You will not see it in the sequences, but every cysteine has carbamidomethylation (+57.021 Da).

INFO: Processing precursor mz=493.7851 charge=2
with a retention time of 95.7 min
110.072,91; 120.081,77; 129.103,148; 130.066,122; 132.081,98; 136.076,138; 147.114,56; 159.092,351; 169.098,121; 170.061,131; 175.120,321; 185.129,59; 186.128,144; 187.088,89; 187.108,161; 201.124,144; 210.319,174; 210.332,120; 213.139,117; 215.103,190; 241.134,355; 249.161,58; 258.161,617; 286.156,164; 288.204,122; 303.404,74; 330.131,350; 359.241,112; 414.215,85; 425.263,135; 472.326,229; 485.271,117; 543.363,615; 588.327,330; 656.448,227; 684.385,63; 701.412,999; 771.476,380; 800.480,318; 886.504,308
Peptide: WVLYHIR (confident, 99%)
Molecular formula: C49H71N13O9 | Monoisotopic mass: 985.5498 Da | Share of listed intensity explained: 45% | Organism: Drosophila melanogaster | Cleavage: one end was not made by the enzyme | Order not shown by the fragments: none
Matched peaks: immonium H = 110.072, immonium Y = 136.076, immonium W = 159.092, y1 = 175.120, a2 = 258.161, b2 = 286.156, y2 = 288.204, int. LYH = 414.215, y3 = 425.263, parent-NH3++ = 485.271, y4 = 588.327, y5-NH3 = 684.385, y5 = 701.412, y6 = 800.480

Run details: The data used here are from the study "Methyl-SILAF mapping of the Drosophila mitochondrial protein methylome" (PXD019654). The analysed material came from Drosophila melanogaster. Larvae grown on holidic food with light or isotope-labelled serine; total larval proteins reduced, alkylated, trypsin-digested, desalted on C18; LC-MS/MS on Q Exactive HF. The digest was prepared with trypsin. Fragmentation type: HCD.